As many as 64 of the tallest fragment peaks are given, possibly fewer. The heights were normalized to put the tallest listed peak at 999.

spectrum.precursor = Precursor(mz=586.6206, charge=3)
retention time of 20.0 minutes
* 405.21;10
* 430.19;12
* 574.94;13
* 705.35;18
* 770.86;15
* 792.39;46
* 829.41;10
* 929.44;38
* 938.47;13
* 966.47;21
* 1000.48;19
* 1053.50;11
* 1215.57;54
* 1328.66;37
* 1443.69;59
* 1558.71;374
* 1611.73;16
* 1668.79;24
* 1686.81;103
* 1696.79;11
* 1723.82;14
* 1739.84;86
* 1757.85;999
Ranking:
  AKDDISQAHSTAQGSNK, 99%
Mods: none; Calculated mass: 1756.8340 Da; Precursor mass error: +3.4 ppm; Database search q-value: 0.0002
Matched peaks: y4 405.21, b4 430.19, y7 705.35, y15-H2O^2 770.86, y8 792.39, b8 829.41, y9 929.44, a9 938.47, b9 966.47, y10 1000.48, b10 1053.50, y12 1215.57, y13 1328.66, y14 1443.69, y15 1558.71, b16 1611.73, y16-H2O 1668.79, y16 1686.81, precursor 1757.85

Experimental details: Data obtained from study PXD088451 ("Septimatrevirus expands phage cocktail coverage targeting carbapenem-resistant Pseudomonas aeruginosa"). Proteins were cut into peptides with trypsin. Recorded on timsTOF HT.